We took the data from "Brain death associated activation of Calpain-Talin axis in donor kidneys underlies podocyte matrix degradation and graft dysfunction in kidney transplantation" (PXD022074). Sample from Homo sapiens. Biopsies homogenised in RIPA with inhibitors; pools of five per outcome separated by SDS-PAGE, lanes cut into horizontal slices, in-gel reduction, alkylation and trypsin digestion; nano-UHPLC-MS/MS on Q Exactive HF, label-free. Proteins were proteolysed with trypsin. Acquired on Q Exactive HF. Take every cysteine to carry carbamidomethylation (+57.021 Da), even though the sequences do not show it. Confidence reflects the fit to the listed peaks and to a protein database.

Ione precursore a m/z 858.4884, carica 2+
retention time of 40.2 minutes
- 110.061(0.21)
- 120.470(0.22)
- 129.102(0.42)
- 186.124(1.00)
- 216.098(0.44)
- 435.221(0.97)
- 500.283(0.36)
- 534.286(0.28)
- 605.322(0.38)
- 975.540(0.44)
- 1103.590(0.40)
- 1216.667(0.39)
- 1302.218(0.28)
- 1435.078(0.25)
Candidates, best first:
#1 SQGKVLQATVVAVGSGSK - highly likely
PTMs: none
Elemental formula: C73H130N22O25
Calculated monoisotopic mass: 1714.9577 Da
Precursor mass error: +2.6 ppm
Backbone bonds with an ion: 7 of 17
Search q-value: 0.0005
Precursor neutral mass: 1714.962 Da
Ions assigned: internal GK = 186.12; y5 = 435.22; b2 = 216.10; y11 = 975.54; y1-18 = 129.10; y12 = 1103.59; y13 = 1216.67; y7 = 605.32; b5 = 500.28; y6 = 534.29